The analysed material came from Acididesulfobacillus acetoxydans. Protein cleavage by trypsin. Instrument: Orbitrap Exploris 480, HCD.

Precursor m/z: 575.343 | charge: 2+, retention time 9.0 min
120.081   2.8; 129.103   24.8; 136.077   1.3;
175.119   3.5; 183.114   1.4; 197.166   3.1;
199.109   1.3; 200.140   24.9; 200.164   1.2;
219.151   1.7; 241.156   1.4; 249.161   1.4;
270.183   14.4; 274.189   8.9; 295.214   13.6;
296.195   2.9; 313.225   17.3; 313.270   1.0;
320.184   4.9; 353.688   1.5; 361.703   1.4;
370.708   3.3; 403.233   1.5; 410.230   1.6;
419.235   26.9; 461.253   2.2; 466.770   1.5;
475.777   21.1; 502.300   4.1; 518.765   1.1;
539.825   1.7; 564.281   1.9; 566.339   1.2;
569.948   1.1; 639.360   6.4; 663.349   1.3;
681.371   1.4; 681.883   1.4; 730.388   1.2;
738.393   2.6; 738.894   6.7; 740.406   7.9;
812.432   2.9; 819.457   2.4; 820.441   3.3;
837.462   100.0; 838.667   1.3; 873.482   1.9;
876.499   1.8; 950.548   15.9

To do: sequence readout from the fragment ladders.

For the precursor at m/z 575.343 in charge state 2+, the neutral mass is 1148.671 Da.

y-ion ladder, read starting at the C-terminus, from H2O plus a proton (19.018):
y1 175.119: +156.101 = R
y2 274.189: +99.070 = V
y3 403.233: +129.044 = E
y4 502.300: +99.067 = V
y5 639.360: +137.060 = H
y6 740.406: +101.046 = T
y7 837.462: +97.056 = P
y8 950.548: +113.086 = L/I
From the last y ion to the intact peptide (MH+): 199.13 = a gap that may be A + K (this step gives no order)

b series, read from the N-terminus, beginning at a proton (1.007):
b2 200.140: +199.133 = a gap that may be A + K (this step gives no order)
b3 313.225: +113.085 = L/I
b(n) 876.499: +563.274 = an unread stretch
What is left from the last b ion to MH+ less water: 255.17 = a gap that may be R + V (this step gives no order)

So far the sequence reads (199.133 Da)LPTHVEVR, with masses in place of the unread parts. I and L are not distinguished.

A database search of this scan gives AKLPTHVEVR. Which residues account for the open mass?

AK weighs 199.132, for the gap of 199.133.
Its calculated mass is 1148.667 Da, and the precursor gives 1148.671.

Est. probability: 0.99
Labelled peaks:
ion	m/z
y1	175.119
y2	274.189
y3	403.233
y4	502.300
y5	639.360
y5++	320.184
y6	740.406
y6++	370.708
y7	837.462
y7++	419.235
y8	950.548
y8++	475.777
y9++	539.825
b2	200.140
b3	313.225
b8	876.499
y6-H2O++	361.703
y7-H2O	819.457
y7-NH3	820.441
y7-H2O++	410.230
y8-H2O++	466.770
b2-NH3	183.114
b3-H2O	295.214
b3-NH3	296.195
p-H2O++	566.339
internal PT	199.109
internal PTHVE	564.281
internal PTHVEV	663.349